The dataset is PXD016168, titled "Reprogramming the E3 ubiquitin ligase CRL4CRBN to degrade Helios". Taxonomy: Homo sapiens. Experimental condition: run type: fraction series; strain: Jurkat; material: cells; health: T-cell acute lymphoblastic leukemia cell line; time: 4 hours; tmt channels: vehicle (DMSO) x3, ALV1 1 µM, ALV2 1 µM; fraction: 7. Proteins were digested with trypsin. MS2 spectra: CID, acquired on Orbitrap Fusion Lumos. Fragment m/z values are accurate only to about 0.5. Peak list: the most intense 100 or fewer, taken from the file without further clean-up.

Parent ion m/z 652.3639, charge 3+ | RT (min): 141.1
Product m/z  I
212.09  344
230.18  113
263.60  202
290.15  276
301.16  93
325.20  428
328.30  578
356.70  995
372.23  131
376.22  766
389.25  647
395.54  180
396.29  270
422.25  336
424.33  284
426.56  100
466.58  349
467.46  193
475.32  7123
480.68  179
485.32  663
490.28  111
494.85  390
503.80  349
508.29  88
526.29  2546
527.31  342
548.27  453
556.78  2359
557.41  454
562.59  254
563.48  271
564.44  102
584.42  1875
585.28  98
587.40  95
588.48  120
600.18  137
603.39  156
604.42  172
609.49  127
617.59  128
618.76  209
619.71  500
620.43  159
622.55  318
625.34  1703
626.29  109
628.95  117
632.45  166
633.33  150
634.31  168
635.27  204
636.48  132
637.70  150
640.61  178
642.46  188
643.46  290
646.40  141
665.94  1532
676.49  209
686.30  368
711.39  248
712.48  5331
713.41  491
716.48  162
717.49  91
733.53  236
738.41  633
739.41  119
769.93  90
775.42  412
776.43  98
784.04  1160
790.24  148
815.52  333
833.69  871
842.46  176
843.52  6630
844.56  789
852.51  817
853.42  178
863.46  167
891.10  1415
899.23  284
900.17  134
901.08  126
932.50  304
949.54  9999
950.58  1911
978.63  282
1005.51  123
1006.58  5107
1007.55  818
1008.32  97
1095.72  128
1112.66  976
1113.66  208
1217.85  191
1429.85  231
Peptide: [TMT6plex]-AALVAGMYPNLVHVDR, confident, 99%
Mods: a TMT 6/10/11-plex tag on the N-terminus
Elemental formula: C85[13C]4H144N23[15N]O23S
Backbone bonds with an ion: 12 of 15
Protein match: 3'-5' RNA helicase YTHDC2 (YTHDC2, Q9H6S0)
Position in protein: 973-988
Precursor neutral mass: 1954.070 Da
Residues whose order the peaks leave open: A1-L3, A5-G6
Marked peaks:
y8+: 949.54
y8++: 475.32
b7+: 843.52
b6+: 712.48
b8+: 1006.58
y4+: 526.29
y9++: 556.78
y8+ iso1: 950.58
b4+: 584.42
y5+: 625.34
b11++: 665.94
b15++: 891.10
b13++: 784.04
b6++: 356.70
y9+: 1112.66
b14++: 833.69
b8+ iso1: 1007.55
y7+: 852.51
b7+ iso1: 844.56
b3+: 485.32
y3+: 389.25
y6+: 738.41
b6+ iso1: 713.41
b8-H2O++: 494.85
y12++: 686.30
b8++: 503.80
y4+ iso1: 527.31
a7+: 815.52
y10++: 622.55
y8-NH3+: 932.50
y2+: 290.15
b12+: 1429.85
y9+ iso1: 1113.66
y7+ iso1: 853.42
y6+ iso1: 739.41
y5+ iso1: 626.29
b4+ iso1: 585.28